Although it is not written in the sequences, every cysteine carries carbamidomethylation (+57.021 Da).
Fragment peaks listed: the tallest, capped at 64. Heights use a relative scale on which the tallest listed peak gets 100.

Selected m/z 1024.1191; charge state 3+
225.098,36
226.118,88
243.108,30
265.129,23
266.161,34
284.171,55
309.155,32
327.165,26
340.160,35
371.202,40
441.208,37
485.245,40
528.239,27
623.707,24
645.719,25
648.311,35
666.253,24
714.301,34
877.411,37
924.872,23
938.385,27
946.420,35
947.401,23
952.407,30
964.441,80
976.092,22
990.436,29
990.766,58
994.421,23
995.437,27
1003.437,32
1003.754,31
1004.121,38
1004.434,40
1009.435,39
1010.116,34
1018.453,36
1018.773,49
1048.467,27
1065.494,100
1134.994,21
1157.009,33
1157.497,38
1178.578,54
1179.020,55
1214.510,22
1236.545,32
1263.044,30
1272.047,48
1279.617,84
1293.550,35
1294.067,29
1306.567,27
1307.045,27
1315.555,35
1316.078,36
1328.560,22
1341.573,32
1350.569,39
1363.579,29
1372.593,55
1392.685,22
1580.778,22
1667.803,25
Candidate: no reliable match

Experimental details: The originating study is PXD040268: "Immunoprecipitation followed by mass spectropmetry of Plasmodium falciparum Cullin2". Sample organism: Plasmodium falciparum 3D7. Experimental condition: material: asexual blood-stage parasites (saponin-isolated); extract: anti-HA immunoprecipitate. Proteolysis: trypsin. Instrument: Q Exactive HF, HCD.